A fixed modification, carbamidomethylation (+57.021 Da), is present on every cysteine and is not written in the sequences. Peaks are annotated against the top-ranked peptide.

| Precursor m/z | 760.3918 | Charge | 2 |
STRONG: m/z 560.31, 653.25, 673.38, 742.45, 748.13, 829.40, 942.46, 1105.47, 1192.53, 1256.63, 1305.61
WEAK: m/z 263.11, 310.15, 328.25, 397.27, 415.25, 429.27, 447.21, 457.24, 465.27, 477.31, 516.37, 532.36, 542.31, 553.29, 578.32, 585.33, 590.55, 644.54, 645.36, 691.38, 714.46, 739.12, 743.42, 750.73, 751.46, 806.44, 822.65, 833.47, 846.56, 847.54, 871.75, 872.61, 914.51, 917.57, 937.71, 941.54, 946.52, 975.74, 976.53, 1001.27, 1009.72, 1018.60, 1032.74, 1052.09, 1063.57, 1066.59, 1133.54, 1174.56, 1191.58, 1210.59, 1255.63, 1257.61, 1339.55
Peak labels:
b3 328.25
b4-H2O 397.27
b4 415.25
y3 457.24
y8++ 553.29
b5-H2O 560.31
b5 578.32
y4 585.33
y10++ 653.25
b6-H2O 673.38
b6 691.38
y5 714.46
prec-H2O++ 751.46
b7 806.44
y6 829.40
y7 942.46
b9 1063.57
y8 1105.47
y9-H2O 1174.56
y9 1192.53
b10 1210.59
y10 1305.61
b11 1339.55
Match: TIISYIDEQFER[Label:13C(6)]
P(correct): 99%
Formula: C62[13C]6H104N16O23; Theoretical neutral mass: 1518.7662 Da; Mass error: +1.9 ppm; Explained intensity: 53%; Bond coverage: 10 of 11; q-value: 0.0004; Source protein: Septin-2 (SEPTIN2, Q15019); Protein positions: 117-128; Organism: Homo sapiens; Residues the ladder does not order: T1-I2

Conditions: Organism(s): Homo sapiens. Sample details: strain: 293T; material: cell lysate; extract: streptavidin affinity purification. The digesting enzyme was trypsin. The mass spectrometer used for acquisition was LTQ Orbitrap Velos. Fragments were measured at unit resolution, so match them within 0.5 m/z.